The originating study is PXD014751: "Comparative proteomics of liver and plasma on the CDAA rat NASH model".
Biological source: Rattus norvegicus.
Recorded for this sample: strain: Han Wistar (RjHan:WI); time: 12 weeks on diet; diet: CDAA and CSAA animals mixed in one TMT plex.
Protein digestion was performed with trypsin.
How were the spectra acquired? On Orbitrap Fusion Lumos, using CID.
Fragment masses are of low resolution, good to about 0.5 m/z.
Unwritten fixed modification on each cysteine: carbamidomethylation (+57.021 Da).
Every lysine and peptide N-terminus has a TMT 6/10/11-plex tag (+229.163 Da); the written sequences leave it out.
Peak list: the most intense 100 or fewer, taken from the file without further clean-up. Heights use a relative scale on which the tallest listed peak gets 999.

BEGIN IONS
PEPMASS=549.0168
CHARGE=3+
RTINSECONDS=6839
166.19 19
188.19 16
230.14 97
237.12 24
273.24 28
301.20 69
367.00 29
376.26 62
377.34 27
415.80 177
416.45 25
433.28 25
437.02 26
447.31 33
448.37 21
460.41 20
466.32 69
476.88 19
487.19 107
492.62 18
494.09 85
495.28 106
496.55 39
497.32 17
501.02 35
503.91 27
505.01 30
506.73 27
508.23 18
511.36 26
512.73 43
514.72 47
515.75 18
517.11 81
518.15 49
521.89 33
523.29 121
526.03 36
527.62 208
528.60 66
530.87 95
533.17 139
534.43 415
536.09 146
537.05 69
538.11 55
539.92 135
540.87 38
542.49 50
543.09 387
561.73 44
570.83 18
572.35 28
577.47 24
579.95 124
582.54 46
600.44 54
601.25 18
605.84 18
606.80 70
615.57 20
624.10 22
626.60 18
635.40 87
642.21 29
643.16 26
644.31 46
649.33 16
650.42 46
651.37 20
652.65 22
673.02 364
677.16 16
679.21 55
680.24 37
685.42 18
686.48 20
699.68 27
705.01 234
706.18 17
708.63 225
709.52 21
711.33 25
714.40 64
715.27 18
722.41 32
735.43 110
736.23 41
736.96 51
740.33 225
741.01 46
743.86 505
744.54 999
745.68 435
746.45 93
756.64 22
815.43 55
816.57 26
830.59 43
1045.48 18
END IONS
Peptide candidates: {"AWINTPKK": "99%"}
Modified residues: only the fixed ones; Chemical formula: C69[13C]12H132N15[15N]3O17; Monoisotopic mass: 1644.0331 Da; Explained intensity: 23%; Bonds covered: 6 of 7; Stretches of unproven order: P6-K7
Assigned peaks: 376.26 -> y1 +K; 830.59 -> y3 +PK; 415.80 -> y3^2+; 466.32 -> y4^2+ +T; 523.29 -> y5^2+ +N; 579.95 -> y6^2+ +I; 673.02 -> y7^2+ +W; 301.20 -> b1 +A; 487.19 -> b2 +W; 600.44 -> b3 +I; 714.40 -> b4 +N; 815.43 -> b5 +T; 635.40 -> b7^2+ +PK; 273.24 -> a1; 572.35 -> a3; 543.09 -> precursor-H2O^3+; 601.25 -> b3 isotope; 715.27 -> b4 isotope; 816.57 -> b5 isotope